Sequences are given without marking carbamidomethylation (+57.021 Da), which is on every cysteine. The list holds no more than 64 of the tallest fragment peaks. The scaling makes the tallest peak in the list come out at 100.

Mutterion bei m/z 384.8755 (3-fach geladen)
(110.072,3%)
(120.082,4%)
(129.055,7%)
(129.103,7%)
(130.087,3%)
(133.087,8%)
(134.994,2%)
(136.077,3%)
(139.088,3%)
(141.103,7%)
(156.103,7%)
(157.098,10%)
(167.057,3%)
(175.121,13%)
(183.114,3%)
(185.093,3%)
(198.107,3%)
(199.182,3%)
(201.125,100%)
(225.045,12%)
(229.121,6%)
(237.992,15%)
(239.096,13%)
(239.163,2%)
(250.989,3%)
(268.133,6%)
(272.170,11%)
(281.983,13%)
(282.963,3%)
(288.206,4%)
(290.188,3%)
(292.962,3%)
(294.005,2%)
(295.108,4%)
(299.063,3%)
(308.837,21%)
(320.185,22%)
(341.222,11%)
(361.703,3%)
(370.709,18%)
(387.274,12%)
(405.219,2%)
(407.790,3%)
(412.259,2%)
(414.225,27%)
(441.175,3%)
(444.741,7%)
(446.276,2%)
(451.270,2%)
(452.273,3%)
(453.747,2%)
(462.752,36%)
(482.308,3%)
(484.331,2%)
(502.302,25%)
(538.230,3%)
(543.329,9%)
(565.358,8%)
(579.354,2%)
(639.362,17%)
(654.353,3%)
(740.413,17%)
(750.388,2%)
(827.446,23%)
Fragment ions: y1 at 175.121 | y2 at 288.206 | y3 at 387.274 | y4 at 502.302 | y5 at 639.362 | y5^2 at 320.185 | y6 at 740.413 | y6^2 at 370.709 | y7 at 827.446 | y7^2 at 414.225 | y8^2 at 462.752 | y8^3 at 308.837 | b2 at 229.121 | y6-H2O^2 at 361.703 | y7-H2O^2 at 405.219 | y8-H2O^2 at 453.747 | a2 at 201.125 | internal-PS-CO at 157.098 | internal-PS at 185.093 | internal-STHD at 441.175 | internal-PSTHD at 538.230 | imm H at 110.072
Best hit: N[Deamidated]IPSTHDVIR
Conf.: 0.99
Elemental formula: C49H81N15O17; Calculated monoisotopic mass: 1151.5935 Da; Error: +9.7 ppm; Matched intensity: 63%; Bonds covered: 8 of 9; From protein: Cyclin-G2 (CCNG2, Q16589); Taxon: Homo sapiens

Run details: The analysed material came from Homo sapiens. For these spectra the fragmentation method was HCD.